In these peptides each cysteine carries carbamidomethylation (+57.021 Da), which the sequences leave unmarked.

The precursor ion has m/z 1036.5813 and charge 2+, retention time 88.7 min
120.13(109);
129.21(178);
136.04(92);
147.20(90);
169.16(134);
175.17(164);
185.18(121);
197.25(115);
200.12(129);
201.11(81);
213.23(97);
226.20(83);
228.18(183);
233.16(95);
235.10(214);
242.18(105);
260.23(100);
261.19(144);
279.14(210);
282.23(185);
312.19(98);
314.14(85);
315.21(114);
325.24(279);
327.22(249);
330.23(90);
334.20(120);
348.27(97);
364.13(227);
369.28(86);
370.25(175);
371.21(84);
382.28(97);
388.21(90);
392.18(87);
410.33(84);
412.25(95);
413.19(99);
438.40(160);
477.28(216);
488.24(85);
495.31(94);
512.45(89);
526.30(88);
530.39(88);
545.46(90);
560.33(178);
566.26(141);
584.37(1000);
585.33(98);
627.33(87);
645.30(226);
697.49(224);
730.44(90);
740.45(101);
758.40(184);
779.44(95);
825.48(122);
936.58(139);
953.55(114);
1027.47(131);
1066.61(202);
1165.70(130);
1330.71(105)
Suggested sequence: LFSMVNSQVLQQLPVQIK (50%) or LFSM(ox)VNAQVLQQLPVQIK (35%)
Another sequence also explains some of the peaks.
Explained peaks (top candidate):
m/z 120.13: immonium F
m/z 147.20: y1
m/z 233.16: a2
m/z 242.18: y2-H2O
m/z 260.23: y2
m/z 261.19: b2
m/z 330.23: b3-H2O
m/z 348.27: b3
m/z 370.25: y3-H2O
m/z 388.21: y3
m/z 560.33: b5-H2O
m/z 566.26: y5-H2O
m/z 584.37: y5
m/z 585.33: y5 M+1
m/z 697.49: y6
m/z 779.44: b7
m/z 825.48: y7
m/z 936.58: y8-NH3
m/z 953.55: y8
m/z 1027.47: precursor-H2O^2+
m/z 1066.61: y9
m/z 1165.70: y10

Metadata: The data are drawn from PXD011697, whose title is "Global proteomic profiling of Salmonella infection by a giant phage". Digestion protease: trypsin. Recorded on Orbitrap Fusion Lumos. Fragment masses are of low resolution, good to about 0.5 m/z.